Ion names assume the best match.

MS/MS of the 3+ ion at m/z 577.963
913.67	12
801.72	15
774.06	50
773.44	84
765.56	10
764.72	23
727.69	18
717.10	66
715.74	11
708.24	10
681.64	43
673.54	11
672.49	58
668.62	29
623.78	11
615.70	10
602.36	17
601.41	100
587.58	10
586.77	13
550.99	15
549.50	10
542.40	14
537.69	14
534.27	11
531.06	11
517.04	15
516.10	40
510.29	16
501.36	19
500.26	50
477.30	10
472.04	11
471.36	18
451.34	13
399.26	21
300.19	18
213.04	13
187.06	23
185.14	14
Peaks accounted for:
601.41  y5
773.44  y14^2
717.10  y13^2
672.49  y6
500.26  y4
681.64  y12^2
516.10  y14^3
187.06  b2
399.26  y3
501.36  y4 isotope
300.19  b3
602.36  y5 isotope
550.99  y10-H2O^2
673.54  y6 isotope
531.06  b10^2 or y9^2
623.78  y11^2
Best hit: SVLADQGKNFATTSHR
Confidence in the match: almost certain, 99%
Alternatives: none close
Molecular formula: C73H118N24O25
Intensity explained: 61%
Cleavages seen: 8 of 15
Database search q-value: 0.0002
Precursor neutral mass: 1730.867 Da
Order not fixed by the main ion series: S1-V2, Q6-F10, S14-R16

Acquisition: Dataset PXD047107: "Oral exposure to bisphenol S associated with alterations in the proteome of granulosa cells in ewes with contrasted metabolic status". The specimen is from Ovis aries. The sample: strain: Ile-de-France; material: granulosa cells from preovulatory follicles; fraction: gel band 1. Cleaved with trypsin. Acquisition was done on LTQ Orbitrap Velos. Expect fragment mass errors of up to 0.5 m/z.